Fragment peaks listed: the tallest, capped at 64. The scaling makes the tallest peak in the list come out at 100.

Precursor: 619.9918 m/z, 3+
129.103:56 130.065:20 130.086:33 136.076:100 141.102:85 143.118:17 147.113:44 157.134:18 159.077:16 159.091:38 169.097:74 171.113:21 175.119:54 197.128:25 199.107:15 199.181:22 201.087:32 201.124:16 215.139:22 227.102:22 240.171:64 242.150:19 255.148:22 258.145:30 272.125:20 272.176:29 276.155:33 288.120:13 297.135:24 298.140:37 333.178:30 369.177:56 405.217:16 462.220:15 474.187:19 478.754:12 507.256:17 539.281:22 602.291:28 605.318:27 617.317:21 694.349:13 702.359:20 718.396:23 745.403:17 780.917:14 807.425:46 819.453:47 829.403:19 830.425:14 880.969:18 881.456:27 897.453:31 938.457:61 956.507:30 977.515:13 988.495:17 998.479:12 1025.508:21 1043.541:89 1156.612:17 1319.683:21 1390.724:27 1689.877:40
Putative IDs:
#1 PAEAVAYISHTISEIEK: low
#2 PAEAVAYISHTISELEK: low
Leucine and isoleucine cannot be told apart here.
Observed mass: 1856.954 Da
Labelled peaks under the best match: 129.103 is y1-H2O | 130.065 is y2-NH3++ | 130.086 is y1-NH3 | 136.076 is immonium Y | 141.102 is a2 | 143.118 is AV-CO internal | 147.113 is y1 | 169.097 is b2 | 171.113 is AV internal | 197.128 is TI-H2O internal | 201.087 is AE internal | 201.124 is IS internal | 215.139 is TI internal | 242.150 is AVA internal | 258.145 is y2-H2O | 272.125 is AEA internal | 276.155 is y2 | 298.140 is b3 | 369.177 is b4 | 405.217 is AVAY internal | 478.754 is y8++ | 539.281 is b6 | 605.318 is y5 | 702.359 is b7 | 718.396 is y6 | 745.403 is y13++ | 780.917 is y14++ | 819.453 is y7 | 880.969 is y16++ | 881.456 is y16++ isotope | 956.507 is y8 | 1025.508 is y9-H2O | 1043.541 is y9 | 1156.612 is y10 | 1319.683 is y11 | 1390.724 is y12 | 1689.877 is y15

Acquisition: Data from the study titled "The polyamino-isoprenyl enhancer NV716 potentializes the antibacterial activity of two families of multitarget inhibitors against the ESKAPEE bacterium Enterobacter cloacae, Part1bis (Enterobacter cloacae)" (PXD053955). The sample material stems from Enterobacter cloacae. Sample conditions: strain: ATCC 23355; material: cell lysate; extract: streptavidin enrichment of click-labelled proteins. Digest: trypsin. Acquisition was done on Q Exactive Plus. Processing: isotope clusters collapsed and converted to charge 1; other peaks left as measured.